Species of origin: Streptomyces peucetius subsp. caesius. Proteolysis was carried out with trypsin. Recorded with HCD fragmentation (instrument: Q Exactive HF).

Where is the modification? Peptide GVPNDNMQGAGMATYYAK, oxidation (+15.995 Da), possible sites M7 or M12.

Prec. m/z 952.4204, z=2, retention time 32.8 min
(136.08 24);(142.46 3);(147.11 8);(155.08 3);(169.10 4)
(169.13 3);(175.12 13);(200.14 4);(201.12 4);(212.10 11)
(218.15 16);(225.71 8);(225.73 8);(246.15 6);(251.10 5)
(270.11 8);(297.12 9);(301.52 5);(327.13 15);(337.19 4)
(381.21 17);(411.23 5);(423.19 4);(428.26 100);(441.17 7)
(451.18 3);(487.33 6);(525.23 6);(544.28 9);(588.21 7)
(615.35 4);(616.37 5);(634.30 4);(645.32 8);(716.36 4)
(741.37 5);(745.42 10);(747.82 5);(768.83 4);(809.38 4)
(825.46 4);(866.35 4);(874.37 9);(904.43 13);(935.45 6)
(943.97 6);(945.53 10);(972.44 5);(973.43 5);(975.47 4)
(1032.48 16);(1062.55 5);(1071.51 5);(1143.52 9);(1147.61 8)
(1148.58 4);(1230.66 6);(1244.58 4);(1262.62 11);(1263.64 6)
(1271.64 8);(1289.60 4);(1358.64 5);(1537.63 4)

The site that agrees with y8 at 904.43, y9 at 975.47 and y10 at 1032.48 is M7 and not M12. M7 is the site: GVPNDNM[Oxidation]QGAGMATYYAK.

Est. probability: 0.99
Peak labels: 147.11 = y1, 218.15 = y2, 381.21 = y3, 544.28 = y4, 645.32 = y5, 716.36 = y6, 904.43 = y8, 975.47 = y9, 1032.48 = y10, 768.83 = y14++, 874.37 = y16++, 200.14 = y2-H2O, 201.12 = y2-NH3, 1143.52 = y11-NH3, 327.13 = PND internal, 441.17 = PNDN internal, 588.21 = PNDNM[Oxidation] internal, 136.08 = imm(Y)